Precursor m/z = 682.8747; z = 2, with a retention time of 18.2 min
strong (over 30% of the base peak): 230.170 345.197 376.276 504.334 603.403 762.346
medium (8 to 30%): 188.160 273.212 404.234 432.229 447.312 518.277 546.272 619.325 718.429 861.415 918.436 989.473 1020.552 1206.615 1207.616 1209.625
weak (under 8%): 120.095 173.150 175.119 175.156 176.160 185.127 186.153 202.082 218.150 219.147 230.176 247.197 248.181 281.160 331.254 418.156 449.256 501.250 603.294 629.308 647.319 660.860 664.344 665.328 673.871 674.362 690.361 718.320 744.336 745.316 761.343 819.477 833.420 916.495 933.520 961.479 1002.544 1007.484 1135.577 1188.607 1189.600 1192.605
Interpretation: (tmt)-DSNTDVGAK(tmt) (very strong)
Modifications: a TMT 6/10/11-plex tag on the N-terminus and a TMT 6/10/11-plex tag on K9 | Elemental formula: C51[13C]8H99N13[15N]2O21 | Calculated monoisotopic mass: 1363.7349 Da | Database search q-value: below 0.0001 | Residues the ladder does not order: none
Peaks accounted for: 376.276 -> y1, 447.312 -> y2, 504.334 -> y3, 603.403 -> y4, 718.429 -> y5, 819.477 -> y6, 933.520 -> y7, 1020.552 -> y8, 345.197 -> b1, 432.229 -> b2, 546.272 -> b3, 647.319 -> b4, 762.346 -> b5, 861.415 -> b6, 918.436 -> b7, 989.473 -> b8, 916.495 -> y7-17, 1002.544 -> y8-18, 629.308 -> b4-18, 744.336 -> b5-18, 745.316 -> b5-17, 404.234 -> a2, 518.277 -> a3, 619.325 -> a4, 833.420 -> a6, 961.479 -> a8, 673.871 -> precursor-18(2+), 674.362 -> precursor-17(2+), 202.082 -> internal SN, 418.156 -> internal SNTD, 230.170 -> whole tag

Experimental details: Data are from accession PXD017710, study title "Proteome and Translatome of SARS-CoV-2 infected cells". The sample comes from Homo sapiens. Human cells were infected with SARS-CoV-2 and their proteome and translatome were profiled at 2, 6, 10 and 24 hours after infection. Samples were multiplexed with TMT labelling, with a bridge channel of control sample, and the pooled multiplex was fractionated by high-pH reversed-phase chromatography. Sample details: run type: fraction series; material: cells; fraction: 2. Proteins were digested with trypsin. MS/MS on Q Exactive HF, fragmentation by HCD.